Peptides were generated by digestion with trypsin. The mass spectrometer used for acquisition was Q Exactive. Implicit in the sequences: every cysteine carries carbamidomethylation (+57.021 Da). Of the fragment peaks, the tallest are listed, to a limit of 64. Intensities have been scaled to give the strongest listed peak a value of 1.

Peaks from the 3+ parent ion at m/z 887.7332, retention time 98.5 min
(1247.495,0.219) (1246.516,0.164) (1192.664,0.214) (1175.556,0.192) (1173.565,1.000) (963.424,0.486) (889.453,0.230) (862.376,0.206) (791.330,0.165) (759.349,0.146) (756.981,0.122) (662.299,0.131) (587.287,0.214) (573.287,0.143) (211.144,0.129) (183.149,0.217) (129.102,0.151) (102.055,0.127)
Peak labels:
mz,ion
1173.565,y10
963.424,y8
183.149,int(PL-CO)
587.287,y10²⁺
862.376,y7
791.330,y6
1246.516,b11
129.102,y1-H2O
759.349,b7
573.287,b5
662.299,y5
211.144,int(PL)
102.055,Imm-E
Possible identities:
- KDTIDGEDEDQLEPLTAEEQEEK (0.90)
Monoisotopic mass: 2660.1825 Da; Precursor mass error: -1.8 ppm; Bonds covered: 8 of 22; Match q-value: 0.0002; Neutral mass: 2660.178 Da